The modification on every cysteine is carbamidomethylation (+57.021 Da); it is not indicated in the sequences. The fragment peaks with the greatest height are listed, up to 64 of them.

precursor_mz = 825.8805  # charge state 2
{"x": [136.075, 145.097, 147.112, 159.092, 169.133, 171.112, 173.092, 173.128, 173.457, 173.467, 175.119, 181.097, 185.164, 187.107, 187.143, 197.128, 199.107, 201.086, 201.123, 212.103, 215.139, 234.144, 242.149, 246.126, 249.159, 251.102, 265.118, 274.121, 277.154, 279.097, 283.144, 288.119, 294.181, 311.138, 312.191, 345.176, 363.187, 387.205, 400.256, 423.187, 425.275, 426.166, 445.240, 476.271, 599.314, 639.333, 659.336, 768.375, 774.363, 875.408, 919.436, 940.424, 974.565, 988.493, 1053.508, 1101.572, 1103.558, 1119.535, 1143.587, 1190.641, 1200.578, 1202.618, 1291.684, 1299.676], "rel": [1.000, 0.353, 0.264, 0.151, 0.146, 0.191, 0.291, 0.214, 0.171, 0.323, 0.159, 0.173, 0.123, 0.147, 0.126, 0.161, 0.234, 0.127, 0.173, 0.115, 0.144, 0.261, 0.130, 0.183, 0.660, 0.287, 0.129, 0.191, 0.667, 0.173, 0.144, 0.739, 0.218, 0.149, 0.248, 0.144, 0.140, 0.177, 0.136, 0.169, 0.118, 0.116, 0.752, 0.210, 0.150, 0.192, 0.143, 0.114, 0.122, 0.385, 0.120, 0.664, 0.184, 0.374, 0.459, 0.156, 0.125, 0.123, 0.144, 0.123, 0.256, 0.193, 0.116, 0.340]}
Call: TADYFIGDEYLESK [0.99]
Modified residues: none
Theoretical neutral mass: 1649.7461 Da
Precursor error: +0.2 ppm
Share of listed intensity explained: 34%
Bond coverage: 11 of 13
Measured neutral mass: 1649.746 Da
Stretches of unproven order: T1-A2, G7-D8
Assigned peaks: 136.075 immonium Y; 145.097 a2; 147.112 y1; 173.092 b2; 234.144 y2; 288.119 b3; 345.176 y3-H2O; 363.187 y3; 426.166 internal-DYF; 476.271 y4; 639.333 y5; 768.375 y6; 940.424 y8; 1053.508 y9; 1200.578 y10

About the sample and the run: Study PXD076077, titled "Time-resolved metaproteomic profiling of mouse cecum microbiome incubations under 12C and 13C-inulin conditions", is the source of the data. Cleavage enzyme: trypsin. How were the spectra acquired? On Orbitrap Fusion, using HCD.